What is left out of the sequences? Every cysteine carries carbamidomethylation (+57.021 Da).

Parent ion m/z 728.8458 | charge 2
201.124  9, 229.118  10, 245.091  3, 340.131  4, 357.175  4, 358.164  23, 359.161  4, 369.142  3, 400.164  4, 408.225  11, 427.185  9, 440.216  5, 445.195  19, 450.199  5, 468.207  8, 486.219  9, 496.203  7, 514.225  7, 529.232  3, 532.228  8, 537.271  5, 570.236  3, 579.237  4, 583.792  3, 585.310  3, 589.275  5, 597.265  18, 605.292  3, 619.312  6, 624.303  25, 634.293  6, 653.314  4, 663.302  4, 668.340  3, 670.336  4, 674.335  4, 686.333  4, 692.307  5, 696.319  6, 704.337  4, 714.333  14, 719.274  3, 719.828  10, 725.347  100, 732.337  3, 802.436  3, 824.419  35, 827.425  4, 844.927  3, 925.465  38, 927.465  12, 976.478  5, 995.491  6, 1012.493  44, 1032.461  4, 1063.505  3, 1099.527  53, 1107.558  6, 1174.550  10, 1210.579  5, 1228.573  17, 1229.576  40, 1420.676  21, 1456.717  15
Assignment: DIESSTVTSEFGGK
Certainty: very high, 99%
Close rivals: none in contention
Modifications: none
Molecular formula: C61H97N15O26
Calculated monoisotopic mass: 1455.6729 Da
Share of listed intensity explained: 60%
Backbone bonds with an ion: 9 of 13
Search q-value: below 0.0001
From protein: GTP cyclohydrolase 1 (folE, A5FHM7)
Protein positions: 190-203
Residues whose order the peaks leave open: D1-I2, F11-K14
Fragment ions: 201.124: a2 | 229.118: b2 | 358.164: b3 | 408.225: y4 | 427.185: b4-H2O | 445.195: b4 | 532.228: b5 | 537.271: y5 | 624.303: y6 | 714.333: b7-H2O | 719.828: p-H2O²⁺ | 725.347: y7 | 732.337: b7 | 824.419: y8 | 925.465: y9 | 1012.493: y10 | 1099.527: y11 | 1210.579: y12-H2O | 1228.573: y12

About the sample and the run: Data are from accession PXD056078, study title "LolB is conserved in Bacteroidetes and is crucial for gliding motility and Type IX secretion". The sample under study is from Flavobacterium johnsoniae. Digestion protease: trypsin. Acquired on timsTOF Pro.